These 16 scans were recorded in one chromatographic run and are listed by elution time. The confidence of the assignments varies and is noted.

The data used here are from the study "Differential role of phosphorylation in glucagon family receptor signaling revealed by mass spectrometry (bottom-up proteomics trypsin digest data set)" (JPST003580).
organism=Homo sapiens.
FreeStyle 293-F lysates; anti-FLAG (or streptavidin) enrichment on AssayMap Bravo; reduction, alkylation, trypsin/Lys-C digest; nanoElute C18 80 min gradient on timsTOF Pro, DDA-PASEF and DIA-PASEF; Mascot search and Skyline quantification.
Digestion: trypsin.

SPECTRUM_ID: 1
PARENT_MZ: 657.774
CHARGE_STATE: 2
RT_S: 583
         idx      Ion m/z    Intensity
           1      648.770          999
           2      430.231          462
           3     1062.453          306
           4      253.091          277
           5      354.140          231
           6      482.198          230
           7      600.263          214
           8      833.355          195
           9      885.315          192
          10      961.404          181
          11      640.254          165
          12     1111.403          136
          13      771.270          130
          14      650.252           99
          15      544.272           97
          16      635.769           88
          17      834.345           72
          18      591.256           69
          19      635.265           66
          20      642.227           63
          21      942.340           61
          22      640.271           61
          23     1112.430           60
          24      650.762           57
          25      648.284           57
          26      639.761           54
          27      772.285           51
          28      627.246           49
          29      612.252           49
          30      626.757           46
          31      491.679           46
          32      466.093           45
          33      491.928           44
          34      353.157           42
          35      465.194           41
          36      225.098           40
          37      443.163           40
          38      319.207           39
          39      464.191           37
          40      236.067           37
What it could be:
- DHTQC(cam)ENPE(cam)K | 65%
- DHTQC(cam)ENPEK(cam) | 10%
Neutral mass: 1313.533 Da
Peak identities, assuming the first: a2 (225.098) | b2 (253.091) | b3 (354.140) | y3 (430.231) | b7^2 (443.163) | b4-H2O (464.191) | b4 (482.198) | b8^2 (491.679) | y4 (544.272) | y9-H2O^2 (591.256) | y9^2 (600.263) | b5 (642.227) | precursor-H2O^2 (648.770) | b6 (771.270) | y6 (833.355) | b7 (885.315) | y7 (961.404) | y8 (1062.453)

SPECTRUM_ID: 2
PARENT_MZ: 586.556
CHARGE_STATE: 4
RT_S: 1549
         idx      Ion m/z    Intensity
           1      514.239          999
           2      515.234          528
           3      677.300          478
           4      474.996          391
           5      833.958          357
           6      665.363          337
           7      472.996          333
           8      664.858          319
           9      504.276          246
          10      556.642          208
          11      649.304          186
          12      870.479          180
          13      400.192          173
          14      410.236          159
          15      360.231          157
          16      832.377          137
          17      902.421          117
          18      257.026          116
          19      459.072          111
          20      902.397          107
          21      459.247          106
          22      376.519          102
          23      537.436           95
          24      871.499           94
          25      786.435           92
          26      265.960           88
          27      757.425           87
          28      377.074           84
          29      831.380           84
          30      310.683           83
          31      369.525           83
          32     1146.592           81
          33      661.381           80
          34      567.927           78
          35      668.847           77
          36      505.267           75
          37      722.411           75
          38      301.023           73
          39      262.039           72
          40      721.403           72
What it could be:
- RDQNYPGAIAIHHPNVAEK(cam)R | 30%
- RDQNYPGAIAIHHPNVAE(cam)KR | 10%
Neutral mass: 2342.195 Da
Peak identities, assuming the first: y2 (360.231) | b3 (400.192) | internal PGAIA (410.236) | internal AIHH (459.247) | y8^2 (504.276) | b4 (514.239) | a5 (649.304) | y11^2 (664.858) | y11^2 iso1 (665.363) | b12^2 (668.847) | b5 (677.300) | y12^2 (721.403) | b7 (831.380) | y15^2 (833.958) | y7 (870.479) | b8 (902.421)

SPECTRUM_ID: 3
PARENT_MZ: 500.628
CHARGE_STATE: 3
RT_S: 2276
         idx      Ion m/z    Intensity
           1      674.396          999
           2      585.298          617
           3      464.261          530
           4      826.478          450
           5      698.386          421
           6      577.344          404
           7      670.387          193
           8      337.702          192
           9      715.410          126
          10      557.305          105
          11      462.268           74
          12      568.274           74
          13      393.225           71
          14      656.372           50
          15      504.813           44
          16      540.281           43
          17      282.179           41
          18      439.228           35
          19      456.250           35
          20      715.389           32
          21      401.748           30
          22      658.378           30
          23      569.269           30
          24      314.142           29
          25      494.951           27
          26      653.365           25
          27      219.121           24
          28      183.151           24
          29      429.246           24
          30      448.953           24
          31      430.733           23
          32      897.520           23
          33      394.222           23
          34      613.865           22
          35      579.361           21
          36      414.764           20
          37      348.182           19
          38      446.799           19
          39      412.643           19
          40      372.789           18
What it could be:
- (cam)-LREELKPIAFAR | 75%
Neutral mass: 1498.862 Da
Peak identities: internal PIA (282.179) | y6^2 (337.702) | y3 (393.225) | y7^2 (401.748) | internal PIAF (429.246) | b3-NH3 (439.228) | b3 (456.250) | b7^2 (462.268) | y4 (464.261) | precursor-NH3^3 (494.951) | a4 (557.305) | b4-NH3 (568.274) | y5 (577.344) | b4 (585.298) | y11-H2O^2 (656.372) | a5 (670.387) | y6 (674.396) | b5 (698.386) | b6 (826.478)

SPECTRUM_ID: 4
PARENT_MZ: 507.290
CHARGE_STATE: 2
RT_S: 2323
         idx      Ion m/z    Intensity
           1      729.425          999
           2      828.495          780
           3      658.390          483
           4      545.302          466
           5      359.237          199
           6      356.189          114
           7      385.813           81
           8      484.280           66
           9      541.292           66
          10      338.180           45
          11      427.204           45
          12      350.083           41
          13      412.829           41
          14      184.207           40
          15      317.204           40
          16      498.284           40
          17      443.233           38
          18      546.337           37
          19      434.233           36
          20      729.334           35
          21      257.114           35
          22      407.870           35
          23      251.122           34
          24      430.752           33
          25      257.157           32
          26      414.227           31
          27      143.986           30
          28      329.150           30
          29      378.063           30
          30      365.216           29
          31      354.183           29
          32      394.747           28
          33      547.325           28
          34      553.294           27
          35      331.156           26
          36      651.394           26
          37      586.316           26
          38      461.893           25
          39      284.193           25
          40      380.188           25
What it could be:
- (cam)-GAVAIADAIR | 60%
Neutral mass: 1012.565 Da
Peak identities: a3 (257.157) | b4-H2O (338.180) | b4 (356.189) | y3 (359.237) | y7^2 (365.216) | precursor-H2O^2 (498.284) | y5 (545.302) | y6 (658.390) | y7 (729.425) | y8 (828.495)

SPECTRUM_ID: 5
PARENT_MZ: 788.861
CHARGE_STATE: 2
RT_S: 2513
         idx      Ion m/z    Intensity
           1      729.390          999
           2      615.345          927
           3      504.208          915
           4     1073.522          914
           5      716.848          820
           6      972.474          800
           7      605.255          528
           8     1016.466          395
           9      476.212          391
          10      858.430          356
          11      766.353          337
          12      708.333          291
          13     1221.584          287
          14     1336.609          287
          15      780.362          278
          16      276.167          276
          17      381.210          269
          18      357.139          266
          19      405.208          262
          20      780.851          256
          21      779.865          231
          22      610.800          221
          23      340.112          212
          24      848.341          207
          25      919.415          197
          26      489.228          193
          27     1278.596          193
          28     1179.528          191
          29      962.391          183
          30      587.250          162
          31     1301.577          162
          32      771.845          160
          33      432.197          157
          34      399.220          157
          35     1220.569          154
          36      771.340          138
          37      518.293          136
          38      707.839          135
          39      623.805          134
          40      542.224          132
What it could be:
- (cam)-SPDFTNENPLETR | 75%
Neutral mass: 1575.707 Da
Peak identities: y2 (276.167) | b3 (357.139) | y3 (405.208) | a4 (476.212) | b4 (504.208) | y4 (518.293) | b5-H2O (587.250) | b5 (605.255) | y10^2 (610.800) | y5 (615.345) | y12-H2O^2 (707.839) | y6 (729.390) | precursor-H2O^2 (779.865) | precursor-H2O^2 iso1 (780.362) | b7 (848.341) | y7 (858.430) | b8 (962.391) | y8 (972.474) | y9 (1073.522)

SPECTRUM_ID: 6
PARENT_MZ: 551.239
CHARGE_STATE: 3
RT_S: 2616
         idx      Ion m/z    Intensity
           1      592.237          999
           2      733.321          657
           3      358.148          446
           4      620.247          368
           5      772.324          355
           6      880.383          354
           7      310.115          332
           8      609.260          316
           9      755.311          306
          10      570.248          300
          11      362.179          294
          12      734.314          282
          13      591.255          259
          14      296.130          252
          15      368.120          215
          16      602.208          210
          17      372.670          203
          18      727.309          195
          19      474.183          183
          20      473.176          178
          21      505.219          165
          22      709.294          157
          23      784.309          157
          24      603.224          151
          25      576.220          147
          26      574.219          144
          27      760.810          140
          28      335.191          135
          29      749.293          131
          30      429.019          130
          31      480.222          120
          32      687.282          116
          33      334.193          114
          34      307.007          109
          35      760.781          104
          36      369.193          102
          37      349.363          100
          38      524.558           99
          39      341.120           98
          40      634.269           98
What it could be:
- QLHDDYFYH(cam)DEL | 25%
- QLHDDYFYHDE(cam)L | 10%
- QLHDDYFYHD(cam)EL | 5%
Neutral mass: 1650.695 Da
Peak identities, assuming the first: b5-H2O^2 (296.130) | internal H(cam)D (310.115) | internal YH(cam) (358.148) | b3-NH3 (362.179) | internal HDD (368.120) | internal YH(cam)D (473.176) | internal FYH(cam) (505.219) | y4 (570.248) | b5-H2O (591.255) | b5-NH3 (592.237) | b5 (609.260) | internal FYH(cam)D (620.247) | b10-H2O^2 (687.282) | y5 (733.321) | b6-NH3 (755.311) | b11^2 (760.810) | b6 (772.324) | y6 (880.383)

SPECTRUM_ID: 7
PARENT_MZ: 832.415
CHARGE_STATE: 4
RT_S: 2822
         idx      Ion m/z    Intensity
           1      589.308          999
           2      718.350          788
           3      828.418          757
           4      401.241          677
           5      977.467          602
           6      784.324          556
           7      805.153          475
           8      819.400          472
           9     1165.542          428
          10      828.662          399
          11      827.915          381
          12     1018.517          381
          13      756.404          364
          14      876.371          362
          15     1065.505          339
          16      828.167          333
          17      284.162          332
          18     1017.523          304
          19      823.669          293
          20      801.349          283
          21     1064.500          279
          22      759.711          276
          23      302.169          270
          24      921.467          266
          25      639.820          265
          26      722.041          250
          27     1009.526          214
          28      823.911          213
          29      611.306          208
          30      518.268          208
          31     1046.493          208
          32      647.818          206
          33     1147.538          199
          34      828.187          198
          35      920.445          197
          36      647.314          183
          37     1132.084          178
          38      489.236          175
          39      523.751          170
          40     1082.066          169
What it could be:
- (cam)-QTSSSRSVHLSEWQKNYFAITSGIC(cam)TGPK | 15%
- QTSSSRSVH(cam)LSEWQKNYFAITSGIC(cam)TGPK | 10%
- QTSSSRSVHLSEWQK(cam)NYFAITSGIC(cam)TGPK | 5%
Neutral mass: 3325.631 Da
Peak identities, assuming the first: y3-NH3 (284.162) | y8 (819.400) | precursor-H2O^4 (827.915) | precursor-NH3^4 (828.167) | precursor-NH3^4 iso1 (828.418) | precursor-NH3^4 iso2 (828.662) | y9 (920.445) | y17-NH3^2 (977.467) | b19^2 (1147.538)

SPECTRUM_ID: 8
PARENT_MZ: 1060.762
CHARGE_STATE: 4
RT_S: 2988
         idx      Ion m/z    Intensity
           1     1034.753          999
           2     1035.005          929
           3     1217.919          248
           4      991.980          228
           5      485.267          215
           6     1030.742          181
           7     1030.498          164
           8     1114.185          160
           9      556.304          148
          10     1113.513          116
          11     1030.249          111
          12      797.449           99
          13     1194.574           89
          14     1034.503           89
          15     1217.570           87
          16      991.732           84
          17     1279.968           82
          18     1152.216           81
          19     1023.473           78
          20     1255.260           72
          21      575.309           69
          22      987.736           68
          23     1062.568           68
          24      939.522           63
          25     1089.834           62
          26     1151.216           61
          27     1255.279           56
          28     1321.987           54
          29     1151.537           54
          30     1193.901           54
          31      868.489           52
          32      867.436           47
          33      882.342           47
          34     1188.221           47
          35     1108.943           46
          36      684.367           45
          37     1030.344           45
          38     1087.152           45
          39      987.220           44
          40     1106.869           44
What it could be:
- TAQALAQLAAQH(cam)SQSGSTTTSSWDMGSTTQSPSLVQYDLK | 20%
- TAQALAQLAAQHSQSGSTTTSSWDM(cam)GSTTQSPSLVQYDLK | 10%
Neutral mass: 4239.019 Da
Peak identities, assuming the first: b5 (485.267) | b6 (556.304) | y10^2 (575.309) | b7 (684.367) | b8 (797.449) | b9 (868.489) | b10 (939.522) | y9 (1062.568)

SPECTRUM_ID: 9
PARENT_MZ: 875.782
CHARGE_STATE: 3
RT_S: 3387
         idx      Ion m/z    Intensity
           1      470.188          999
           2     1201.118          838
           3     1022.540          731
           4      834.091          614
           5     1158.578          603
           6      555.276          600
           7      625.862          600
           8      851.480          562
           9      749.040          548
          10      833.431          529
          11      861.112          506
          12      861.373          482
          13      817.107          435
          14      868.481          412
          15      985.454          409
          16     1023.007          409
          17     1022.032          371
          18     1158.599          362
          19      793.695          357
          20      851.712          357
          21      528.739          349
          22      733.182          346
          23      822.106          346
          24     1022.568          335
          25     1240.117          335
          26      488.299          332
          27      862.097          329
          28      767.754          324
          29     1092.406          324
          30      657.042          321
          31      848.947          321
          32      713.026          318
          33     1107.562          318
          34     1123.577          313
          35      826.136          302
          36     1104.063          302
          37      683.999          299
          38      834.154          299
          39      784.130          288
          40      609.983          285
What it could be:
- (cam)-APDELHYTYLDTFGRPVIVAYK | 35%
Neutral mass: 2624.324 Da
Peak identities: b4 (470.188) | y11^2 (625.862) | y17^2 (1022.032) | y17^2 iso1 (1022.540) | b20^2 (1158.578) | b21^2 (1240.117)

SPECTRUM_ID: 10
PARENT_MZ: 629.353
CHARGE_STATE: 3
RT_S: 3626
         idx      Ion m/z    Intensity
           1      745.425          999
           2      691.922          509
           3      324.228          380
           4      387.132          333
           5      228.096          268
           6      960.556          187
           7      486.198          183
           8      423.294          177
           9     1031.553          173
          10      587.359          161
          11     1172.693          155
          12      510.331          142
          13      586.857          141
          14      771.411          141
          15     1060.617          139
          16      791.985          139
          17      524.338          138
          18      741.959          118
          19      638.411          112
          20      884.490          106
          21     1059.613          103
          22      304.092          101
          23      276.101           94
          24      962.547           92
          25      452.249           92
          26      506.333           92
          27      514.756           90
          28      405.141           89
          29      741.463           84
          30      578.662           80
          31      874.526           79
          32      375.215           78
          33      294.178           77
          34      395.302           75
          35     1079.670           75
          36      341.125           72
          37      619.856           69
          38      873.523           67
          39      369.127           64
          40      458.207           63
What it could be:
- (cam)-DMTVPILVSKPPVFTGK | 55%
- DM(cam)TVPILVSKPPVFTGK | 15%
- D(cam)MTVPILVSKPPVFTGK | 5%
Neutral mass: 1885.037 Da
Peak identities, assuming the first: a2 (276.101) | b2 (304.092) | internal PIL (324.228) | b3-H2O (387.132) | b3 (405.141) | internal VPIL (423.294) | y4 (452.249) | b4-H2O (486.198) | internal PILVS (510.331) | y11^2 (586.857) | y11^2 iso1 (587.359) | b11^2 (619.856) | y13^2 (691.922) | y14^2 (741.463) | y14^2 iso1 (741.959) | y7 (745.425) | y15^2 (791.985) | y8 (873.523) | y9 (960.556) | y10 (1059.613) | y11 (1172.693)

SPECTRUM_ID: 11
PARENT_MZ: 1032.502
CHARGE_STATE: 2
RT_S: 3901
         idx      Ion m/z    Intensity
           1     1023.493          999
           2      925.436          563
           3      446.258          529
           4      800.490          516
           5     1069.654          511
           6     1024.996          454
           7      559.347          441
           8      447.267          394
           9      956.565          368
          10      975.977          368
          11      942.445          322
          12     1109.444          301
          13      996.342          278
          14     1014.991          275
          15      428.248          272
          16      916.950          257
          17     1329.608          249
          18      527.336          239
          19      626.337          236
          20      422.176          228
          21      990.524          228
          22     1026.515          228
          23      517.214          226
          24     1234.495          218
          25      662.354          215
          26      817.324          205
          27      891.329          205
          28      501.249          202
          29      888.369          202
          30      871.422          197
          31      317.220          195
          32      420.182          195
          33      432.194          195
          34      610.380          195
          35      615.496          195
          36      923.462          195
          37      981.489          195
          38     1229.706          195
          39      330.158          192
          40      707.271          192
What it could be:
- (cam)-GTGFDGDQC(cam)LGVQLLELGK | 40%
Neutral mass: 2062.989 Da
Peak identities: y3 (317.220) | b4 (420.182) | y4-H2O (428.248) | y4 (446.258) | b5-H2O (517.214) | y5 (559.347) | b7 (707.271) | y7 (800.490) | b8-H2O (817.324) | y9 (956.565) | precursor-H2O^2 (1023.493) | y10 (1069.654) | y11 (1229.706)

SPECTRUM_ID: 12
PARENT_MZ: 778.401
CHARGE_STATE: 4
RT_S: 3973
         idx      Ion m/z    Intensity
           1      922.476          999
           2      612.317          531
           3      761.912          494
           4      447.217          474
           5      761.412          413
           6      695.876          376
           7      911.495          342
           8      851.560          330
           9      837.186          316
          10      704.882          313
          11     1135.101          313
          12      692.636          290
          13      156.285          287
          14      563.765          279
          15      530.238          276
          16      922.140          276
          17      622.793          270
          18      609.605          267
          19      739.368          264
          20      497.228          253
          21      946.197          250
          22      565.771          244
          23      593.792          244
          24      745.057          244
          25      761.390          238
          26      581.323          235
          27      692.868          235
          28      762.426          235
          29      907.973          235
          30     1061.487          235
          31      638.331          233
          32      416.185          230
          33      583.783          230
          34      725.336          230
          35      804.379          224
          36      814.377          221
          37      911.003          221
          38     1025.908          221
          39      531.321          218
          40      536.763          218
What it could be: not identified
Neutral mass: 3109.575 Da

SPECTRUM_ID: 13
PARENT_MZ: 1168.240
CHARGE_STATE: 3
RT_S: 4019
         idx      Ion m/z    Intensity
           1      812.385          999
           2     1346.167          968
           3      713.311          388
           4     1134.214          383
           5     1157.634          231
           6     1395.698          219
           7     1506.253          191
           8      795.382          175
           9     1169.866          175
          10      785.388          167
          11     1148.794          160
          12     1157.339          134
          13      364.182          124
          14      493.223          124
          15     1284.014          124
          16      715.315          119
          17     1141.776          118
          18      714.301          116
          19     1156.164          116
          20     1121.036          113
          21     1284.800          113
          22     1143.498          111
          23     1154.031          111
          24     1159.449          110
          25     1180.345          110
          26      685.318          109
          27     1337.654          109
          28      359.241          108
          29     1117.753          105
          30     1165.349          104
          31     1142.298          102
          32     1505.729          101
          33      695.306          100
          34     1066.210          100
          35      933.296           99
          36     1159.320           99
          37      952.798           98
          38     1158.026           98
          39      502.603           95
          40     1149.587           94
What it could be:
- SYIEGYVPSQADVAVFE(cam)AVSSPPPADLC(cam)HALR | 20%
- SYIEGYVPSQAD(cam)VAVFEAVSSPPPADLC(cam)HALR | 10%
- SYIEGYVPSQADVAVFEAVSSPPPADLC(cam)H(cam)ALR | 5%
Neutral mass: 3501.698 Da
Peak identities, assuming the first: y3 (359.241) | b3 (364.182) | b4 (493.223) | a6 (685.318) | b6-H2O (695.306) | b6 (713.311) | b7 (812.385) | y10 (1149.587) | y25-NH3^2 (1337.654) | y25^2 (1346.167) | y26^2 (1395.698) | y28^2 (1505.729)

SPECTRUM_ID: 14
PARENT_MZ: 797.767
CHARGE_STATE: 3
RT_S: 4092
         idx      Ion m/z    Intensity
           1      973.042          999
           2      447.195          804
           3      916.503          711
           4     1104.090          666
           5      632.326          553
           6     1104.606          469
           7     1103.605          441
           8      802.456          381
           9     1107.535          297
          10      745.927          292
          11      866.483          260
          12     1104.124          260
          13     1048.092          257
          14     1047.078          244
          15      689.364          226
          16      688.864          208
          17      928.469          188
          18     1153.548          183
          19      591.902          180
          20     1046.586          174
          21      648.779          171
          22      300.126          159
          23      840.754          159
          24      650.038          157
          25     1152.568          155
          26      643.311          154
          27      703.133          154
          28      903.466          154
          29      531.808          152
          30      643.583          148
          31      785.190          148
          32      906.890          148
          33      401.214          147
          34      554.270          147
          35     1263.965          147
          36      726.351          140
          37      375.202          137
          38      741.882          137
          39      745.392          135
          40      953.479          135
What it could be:
- (cam)-GANFLTQILLRPGASDLTGSFR | 35%
Neutral mass: 2390.279 Da
Peak identities: b3 (300.126) | internal NFL (375.202) | b4 (447.195) | y11^2 (554.270) | y12^2 (632.326) | b6-H2O (643.311) | y13^2 (688.864) | y13^2 iso1 (689.364) | y17^2 (916.503) | y9 (953.479) | y18^2 (973.042) | y19^2 (1046.586) | y20^2 (1103.605) | y11 (1107.535)

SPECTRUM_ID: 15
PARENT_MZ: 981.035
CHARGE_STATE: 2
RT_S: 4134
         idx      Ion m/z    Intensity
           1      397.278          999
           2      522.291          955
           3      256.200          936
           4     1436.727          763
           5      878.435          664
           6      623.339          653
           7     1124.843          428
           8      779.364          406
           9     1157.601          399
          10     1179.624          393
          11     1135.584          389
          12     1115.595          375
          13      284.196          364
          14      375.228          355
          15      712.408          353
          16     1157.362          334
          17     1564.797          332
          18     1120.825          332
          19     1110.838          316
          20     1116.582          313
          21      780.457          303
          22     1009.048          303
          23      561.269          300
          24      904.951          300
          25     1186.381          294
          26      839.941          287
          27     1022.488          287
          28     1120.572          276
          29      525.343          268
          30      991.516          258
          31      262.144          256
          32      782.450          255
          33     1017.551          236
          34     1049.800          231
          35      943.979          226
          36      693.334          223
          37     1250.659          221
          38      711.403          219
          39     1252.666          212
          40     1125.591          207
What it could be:
- (cam)-LLLQGEADQSLLTFIDK | 75%
Neutral mass: 1960.055 Da
Peak identities: a2 (256.200) | y2 (262.144) | b2 (284.196) | y3 (375.228) | b3 (397.278) | y4 (522.291) | b4 (525.343) | y5 (623.339) | b6 (711.403) | b7 (782.450) | y10 (1179.624) | y11 (1250.659) | y13 (1436.727) | y14 (1564.797)

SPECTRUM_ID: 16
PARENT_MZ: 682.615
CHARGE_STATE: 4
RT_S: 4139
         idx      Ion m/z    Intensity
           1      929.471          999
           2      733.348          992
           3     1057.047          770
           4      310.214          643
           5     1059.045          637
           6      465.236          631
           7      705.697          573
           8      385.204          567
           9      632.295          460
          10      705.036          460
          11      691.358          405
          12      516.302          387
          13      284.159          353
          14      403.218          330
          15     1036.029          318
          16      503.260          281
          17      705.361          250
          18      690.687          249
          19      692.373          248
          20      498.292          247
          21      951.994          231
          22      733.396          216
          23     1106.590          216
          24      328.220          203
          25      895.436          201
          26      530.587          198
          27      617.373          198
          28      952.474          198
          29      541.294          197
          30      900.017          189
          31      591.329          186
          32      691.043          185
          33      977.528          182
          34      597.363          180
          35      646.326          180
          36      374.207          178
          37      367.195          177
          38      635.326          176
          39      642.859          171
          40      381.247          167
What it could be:
- STLTLVPLLGVHEVVFAPVTEEQAR + a sodium ion in place of a proton (+21.982 Da) (site open) | 40%
Neutral mass: 2726.431 Da
Peak identities: b3-H2O (284.159) | internal LVP (310.214) | internal LTL (328.220) | y3 (374.207) | internal PLLG (381.247) | b4-H2O (385.204) | b4 (403.218) | y8^2 (465.236) | b5-H2O (498.292) | y4 (503.260) | b5 (516.302) | b6-H2O (597.363) | internal PLLGVH (617.373) | y5 (632.295) | y19^3 (705.036) | y6 (733.348) | y16^2 (895.436) | b17^2 (900.017) | y8 (929.471) | y17^2 (951.994) | y19^2 (1057.047) | y20^2 (1106.590)